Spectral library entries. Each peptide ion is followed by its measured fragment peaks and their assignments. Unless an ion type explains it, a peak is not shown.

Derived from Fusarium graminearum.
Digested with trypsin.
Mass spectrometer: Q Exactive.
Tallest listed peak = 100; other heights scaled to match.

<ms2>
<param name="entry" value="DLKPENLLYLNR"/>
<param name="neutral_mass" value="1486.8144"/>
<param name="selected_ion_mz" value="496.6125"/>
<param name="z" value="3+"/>
<masses>112.0875 136.0762 158.0930 175.1195 199.1085 201.1240 226.1557 227.1028 228.1344 229.1186 249.1606 272.1361 277.1559 283.1590 289.1618 339.2028 341.1457 349.1810 357.2137 385.2195 391.1971 402.2474 454.2311 469.2402 548.2858 565.3111 583.3133 630.3620 661.3682 678.3951 680.3250 697.3539 791.4872 792.4293 793.4144 810.4380 923.5312 1131.6183</masses>
<heights>2 29 3 17 2 16 2 4 2 2 12 9 5 2 10 2 13 1 2 3 1 29 11 4 7 100 5 2 3 32 9 28 2 3 6 18 2 1</heights>
<label>"R-NH3 immonium" "Y immonium" "y1-NH3+" "y1+" "int PE-CO" "a2+" "int KP" "int PE" "int NL" "b2+" "int LY-CO" "y2-NH3+" "int LY" "y4++" "y2+" "b3-H2O+" "int PEN" "b6++" "b3+" "y3-NH3+" "int YLN" "y3+" "int PENL" "int KPEN" "y4-NH3+" "y4+" "b5+" "y10++" "y5-NH3+" "y5+" "b6-NH3+" "b6+" "y6+" "b7-H2O+" "b7-NH3+" "b7+" "b8+" "y9+"</label>
</ms2>
Posterior probability: 0.99